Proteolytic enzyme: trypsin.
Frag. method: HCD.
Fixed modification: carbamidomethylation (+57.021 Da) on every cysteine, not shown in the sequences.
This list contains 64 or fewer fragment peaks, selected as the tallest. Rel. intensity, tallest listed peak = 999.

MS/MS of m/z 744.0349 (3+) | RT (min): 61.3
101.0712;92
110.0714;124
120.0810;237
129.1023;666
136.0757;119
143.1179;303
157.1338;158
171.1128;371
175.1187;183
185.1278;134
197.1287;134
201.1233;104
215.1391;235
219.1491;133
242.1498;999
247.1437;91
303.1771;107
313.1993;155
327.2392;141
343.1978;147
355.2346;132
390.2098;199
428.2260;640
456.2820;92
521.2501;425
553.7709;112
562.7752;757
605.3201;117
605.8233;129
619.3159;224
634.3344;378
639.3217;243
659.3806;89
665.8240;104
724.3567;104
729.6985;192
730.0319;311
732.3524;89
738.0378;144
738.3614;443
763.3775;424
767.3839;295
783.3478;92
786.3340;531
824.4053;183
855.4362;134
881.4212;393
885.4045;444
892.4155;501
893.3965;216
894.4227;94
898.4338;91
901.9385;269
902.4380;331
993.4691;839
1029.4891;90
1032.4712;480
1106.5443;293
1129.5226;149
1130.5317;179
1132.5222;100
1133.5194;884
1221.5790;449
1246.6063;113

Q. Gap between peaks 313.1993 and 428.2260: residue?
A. The gap is 115.0267, which matches aspartate (D), residue mass 115.0269.

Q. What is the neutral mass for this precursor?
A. With 1.00728 as the proton mass, (m/z − 1.00728) × 3 = 2229.083 Da.

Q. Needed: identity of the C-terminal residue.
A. Arginine (R).

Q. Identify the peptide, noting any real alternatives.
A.
1. [Carbamyl]-IRDPNQGGKDITEEIMSGAR [confident]

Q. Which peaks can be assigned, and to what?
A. [(175.1187, "y(1)"), (303.1771, "y(3)"), (390.2098, "y(4)"), (521.2501, "y(5)"), (634.3344, "y(6)"), (763.3775, "y(7)"), (892.4155, "y(8)"), (993.4691, "y(9)"), (1106.5443, "y(10)"), (1221.5790, "y(11)"), (901.9385, "y(17)++"), (313.1993, "b(2)"), (428.2260, "b(3)"), (639.3217, "b(5)"), (767.3839, "b(6)"), (824.4053, "b(7)"), (881.4212, "b(8)"), (562.7752, "b(10)++"), (619.3159, "b(11)++"), (855.4362, "b(15)++"), (129.1023, "a(1)"), (738.0378, "p-H2O+++"), (738.3614, "p-NH3+++"), (197.1287, "IT-H2O internal"), (215.1391, "IT internal"), (101.0712, "imm Q"), (902.4380, "y(17)++ isotope")]

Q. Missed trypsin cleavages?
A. 2 (after R2 and K9).

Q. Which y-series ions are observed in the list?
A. y1, y3, y4, y5, y6, y7, y8, y9, y10, y11 and y17.

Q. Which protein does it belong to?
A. Eukaryotic translation initiation factor 4 gamma 1 (EIF4G1, Q04637), residues 182 to 201.